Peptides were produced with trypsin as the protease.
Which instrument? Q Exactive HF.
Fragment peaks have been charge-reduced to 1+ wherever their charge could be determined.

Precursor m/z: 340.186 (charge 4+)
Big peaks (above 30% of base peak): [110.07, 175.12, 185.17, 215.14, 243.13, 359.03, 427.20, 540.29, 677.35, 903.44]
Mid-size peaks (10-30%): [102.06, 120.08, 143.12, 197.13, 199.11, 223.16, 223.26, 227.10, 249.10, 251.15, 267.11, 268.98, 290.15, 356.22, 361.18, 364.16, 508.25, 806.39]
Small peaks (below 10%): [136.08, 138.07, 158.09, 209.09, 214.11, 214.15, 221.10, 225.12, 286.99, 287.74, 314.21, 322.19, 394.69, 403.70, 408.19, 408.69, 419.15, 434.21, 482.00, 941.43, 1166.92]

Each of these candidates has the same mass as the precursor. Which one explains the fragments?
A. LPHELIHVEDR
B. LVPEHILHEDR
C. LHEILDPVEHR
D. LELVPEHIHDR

Choose D, LELVPEHIHDR. b and y ions matched in the spectrum: 2 for A, 2 for B, 3 for C and 11 for D.

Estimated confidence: high
Labelled peaks: 102.06 is immonium E | 110.07 is immonium H | 158.09 is y(1)-NH3 | 175.12 is y(1) | 197.13 is int VP | 199.11 is int PE-CO | 209.09 is int PE-H2O | 214.11 is y(3)++ | 215.14 is a(2) | 223.16 is int HI-CO | 225.12 is b(2)-H2O | 227.10 is int PE | 243.13 is b(2) | 249.10 is int EH-H2O | 251.15 is int HI | 267.11 is int EH | 290.15 is y(2) | 356.22 is b(3) | 364.16 is int PEH | 394.69 is y(6)-H2O++ | 403.70 is y(6)++ | 427.20 is y(3) | 540.29 is y(4) | 677.35 is y(5) | 806.39 is y(6) | 903.44 is y(7)